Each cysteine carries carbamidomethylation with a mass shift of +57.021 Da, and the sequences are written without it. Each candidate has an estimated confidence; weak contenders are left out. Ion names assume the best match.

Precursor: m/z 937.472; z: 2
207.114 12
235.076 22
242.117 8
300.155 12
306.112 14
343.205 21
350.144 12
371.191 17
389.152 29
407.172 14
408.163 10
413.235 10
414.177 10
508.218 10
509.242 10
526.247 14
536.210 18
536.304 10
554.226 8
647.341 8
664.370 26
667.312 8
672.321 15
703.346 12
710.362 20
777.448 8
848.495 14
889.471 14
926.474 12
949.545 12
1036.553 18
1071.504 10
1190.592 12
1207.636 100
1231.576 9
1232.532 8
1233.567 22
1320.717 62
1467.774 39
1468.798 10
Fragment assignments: y4 (536.304), y5 +Q (664.370), y6 +I (777.448), y7 +A (848.495), y8 +T (949.545), y9 +S (1036.553), y11 +GN (1207.636), y12 +I (1320.717), y13 +F (1467.774), b2 +M(+15.99)S (235.076), b3 +A (306.112), b5 +TF (554.226), b6 +I (667.312), y5-NH3 (647.341), y11-NH3 (1190.592), b4-H2O (389.152), b5-H2O (536.210), int. IQE (371.191)
ID: M(+15.99)SATFIGNSTAIQELFK 80%; MSSTFIGNSTAIQELFK 15%
The evidence is split between these peptides.

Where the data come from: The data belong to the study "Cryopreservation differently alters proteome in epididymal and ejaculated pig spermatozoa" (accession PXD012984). The sample was taken from Sus scrofa domesticus. Protein digestion was performed with trypsin. Spectra from TripleTOF 5600.